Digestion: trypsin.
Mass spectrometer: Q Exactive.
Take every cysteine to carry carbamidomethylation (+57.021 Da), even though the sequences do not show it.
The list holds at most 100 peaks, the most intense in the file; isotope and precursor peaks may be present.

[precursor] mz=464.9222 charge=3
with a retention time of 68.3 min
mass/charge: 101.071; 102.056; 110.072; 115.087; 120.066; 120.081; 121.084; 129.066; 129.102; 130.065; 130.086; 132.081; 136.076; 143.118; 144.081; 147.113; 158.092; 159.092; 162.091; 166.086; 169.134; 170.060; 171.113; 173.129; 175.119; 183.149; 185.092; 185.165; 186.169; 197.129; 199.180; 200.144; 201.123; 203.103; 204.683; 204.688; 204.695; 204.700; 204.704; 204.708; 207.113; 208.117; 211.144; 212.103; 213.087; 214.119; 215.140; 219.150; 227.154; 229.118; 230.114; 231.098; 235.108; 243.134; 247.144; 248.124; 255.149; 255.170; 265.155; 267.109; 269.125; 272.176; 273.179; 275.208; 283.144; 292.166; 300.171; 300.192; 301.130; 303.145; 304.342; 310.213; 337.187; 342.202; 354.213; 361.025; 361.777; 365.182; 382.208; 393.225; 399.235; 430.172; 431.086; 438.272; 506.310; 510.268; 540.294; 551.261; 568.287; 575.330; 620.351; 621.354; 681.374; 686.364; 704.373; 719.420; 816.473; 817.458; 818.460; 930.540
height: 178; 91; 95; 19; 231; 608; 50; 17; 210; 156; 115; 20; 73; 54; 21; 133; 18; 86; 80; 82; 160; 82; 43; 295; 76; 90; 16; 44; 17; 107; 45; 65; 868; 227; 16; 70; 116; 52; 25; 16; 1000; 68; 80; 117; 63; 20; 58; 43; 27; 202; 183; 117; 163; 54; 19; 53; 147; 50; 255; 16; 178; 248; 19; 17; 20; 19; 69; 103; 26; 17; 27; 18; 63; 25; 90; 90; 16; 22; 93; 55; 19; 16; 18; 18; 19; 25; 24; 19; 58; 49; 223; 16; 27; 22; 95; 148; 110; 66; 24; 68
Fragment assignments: y1 +K at 147.11, y2 +K at 275.21, y3 +Y at 438.27, y4 +H at 575.33, y5 +E at 704.37, y6 +I at 817.46, y7 +L at 930.54, b2 +SF at 235.11, y1-H2O at 129.10, y1-NH3 at 130.09, y5-H2O at 686.36, a2 at 207.11, int. VEL at 342.20, int. EHY at 430.17, imm(E) at 102.06, imm(H) at 110.07, imm(F) at 120.08, imm(Y) at 136.08, imm(F) iso1 at 121.08, a2 iso1 at 208.12, y6 iso1 at 818.46
Best candidate: SFVELIEHYKK
Certainty: confident
Modified residues: none
Chemical formula: C66H101N15O18
Cleavages seen: 8 of 10
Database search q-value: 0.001
Neutral mass: 1391.745 Da
Residues the ladder does not order: S1-F2, V3-E4